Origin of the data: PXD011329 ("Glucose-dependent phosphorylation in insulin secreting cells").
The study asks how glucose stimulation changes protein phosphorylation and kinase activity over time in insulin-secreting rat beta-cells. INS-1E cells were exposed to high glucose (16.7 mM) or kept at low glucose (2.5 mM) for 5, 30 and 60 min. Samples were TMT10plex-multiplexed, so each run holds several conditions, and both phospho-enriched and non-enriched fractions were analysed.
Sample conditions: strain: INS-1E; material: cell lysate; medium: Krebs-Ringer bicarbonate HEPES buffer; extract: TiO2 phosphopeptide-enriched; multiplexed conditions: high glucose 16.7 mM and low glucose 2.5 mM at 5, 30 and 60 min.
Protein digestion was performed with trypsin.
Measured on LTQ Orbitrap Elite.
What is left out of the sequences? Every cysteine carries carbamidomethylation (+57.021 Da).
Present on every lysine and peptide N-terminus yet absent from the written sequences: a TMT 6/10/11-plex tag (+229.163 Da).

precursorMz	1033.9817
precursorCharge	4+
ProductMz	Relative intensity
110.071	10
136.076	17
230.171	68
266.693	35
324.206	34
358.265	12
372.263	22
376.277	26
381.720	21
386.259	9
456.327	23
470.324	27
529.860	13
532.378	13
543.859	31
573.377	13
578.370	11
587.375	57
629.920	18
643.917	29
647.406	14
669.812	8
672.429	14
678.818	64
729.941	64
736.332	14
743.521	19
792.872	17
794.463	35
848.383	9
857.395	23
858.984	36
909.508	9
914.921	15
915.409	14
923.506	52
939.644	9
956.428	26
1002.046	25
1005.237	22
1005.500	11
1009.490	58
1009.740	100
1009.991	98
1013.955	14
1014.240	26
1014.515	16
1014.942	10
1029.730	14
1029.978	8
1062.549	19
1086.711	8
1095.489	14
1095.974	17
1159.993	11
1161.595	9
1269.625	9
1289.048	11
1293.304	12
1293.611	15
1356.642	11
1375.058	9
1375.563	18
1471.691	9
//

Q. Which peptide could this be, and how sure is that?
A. GVKPVFSIGDEEEYDT[+79.9663]DEIDSSSMSDDDRK (98%)

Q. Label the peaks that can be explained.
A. 136.076 is imm Y, 230.171 is tag ion, 266.693 is y2^2+, 324.206 is y3^2+, 358.265 is a2, 372.263 is b3^2+, 376.277 is y1, 381.720 is y4^2+, 386.259 is b2, 470.324 is b5^2+, 532.378 is y2, 543.859 is b6^2+, 578.370 is b7-H2O^2+, 587.375 is b7^2+, 643.917 is b8^2+, 647.406 is y3, 669.812 is y10-H2O^2+, 672.429 is b9^2+, 678.818 is y10^2+, 729.941 is b10^2+, 736.332 is y11^2+, 743.521 is b3, 792.872 is y12^2+, 794.463 is b11^2+, 848.383 is y13-H2O^2+, 857.395 is y13^2+, 858.984 is b12^2+, 923.506 is b13^2+, 939.644 is b5, 956.428 is y15-H3PO4^2+, 1009.490 is parent-H3PO4^4+, 1009.740 is parent-H3PO4^4+ isotope, 1009.991 is parent-H3PO4^4+ 2nd isotope, 1029.730 is parent-NH3^4+, 1029.978 is parent-NH3^4+ isotope, 1062.549 is b15^2+, 1086.711 is b6, 1159.993 is y18-H3PO4^2+, 1289.048 is y20-H3PO4^2+, 1375.058 is y22-H3PO4^2+, 1375.563 is y22-H3PO4^2+ isotope

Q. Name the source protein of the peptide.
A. TBC1 domain family member 23 (Tbc1d23, D4AAH9), residues 547 to 576; the same sequence is also encoded elsewhere (other genes: 1).

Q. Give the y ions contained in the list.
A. y1, y2, y3, y4, y10, y11, y12 and y13.